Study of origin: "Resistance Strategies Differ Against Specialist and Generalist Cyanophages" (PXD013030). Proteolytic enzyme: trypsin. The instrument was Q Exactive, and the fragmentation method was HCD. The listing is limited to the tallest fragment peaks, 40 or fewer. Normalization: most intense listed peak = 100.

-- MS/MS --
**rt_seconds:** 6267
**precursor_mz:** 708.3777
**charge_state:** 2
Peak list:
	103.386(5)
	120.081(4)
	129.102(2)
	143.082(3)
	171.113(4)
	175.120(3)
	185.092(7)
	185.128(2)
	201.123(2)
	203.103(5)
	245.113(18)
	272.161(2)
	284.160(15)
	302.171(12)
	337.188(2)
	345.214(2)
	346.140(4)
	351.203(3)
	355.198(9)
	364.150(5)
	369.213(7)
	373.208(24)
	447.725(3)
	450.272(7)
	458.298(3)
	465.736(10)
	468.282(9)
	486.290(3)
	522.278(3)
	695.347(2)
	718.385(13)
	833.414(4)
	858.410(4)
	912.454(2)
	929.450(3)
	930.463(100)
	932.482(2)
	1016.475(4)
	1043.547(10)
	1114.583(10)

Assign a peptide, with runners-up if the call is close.
TTVALPN(+0.98)GTGQTVR (99%)

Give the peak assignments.
171.11 = internal VA, 175.12 = y1, 185.09 = b2-H2O, 185.13 = internal AL, 201.12 = internal TV, 203.10 = b2, 272.16 = internal TVA, 284.16 = b3-H2O, 302.17 = b3, 345.21 = a4, 355.20 = b4-H2O, 373.21 = b4, 458.30 = a5, 465.74 = y9++, 468.28 = b5-H2O, 486.29 = b5, 522.28 = y10++, 718.39 = y7, 833.41 = y8, 912.45 = y9-H2O, 930.46 = y9, 1043.55 = y10, 1114.58 = y11

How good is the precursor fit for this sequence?
Theoretical m/z = 708.3781, thus error = -0.5 ppm.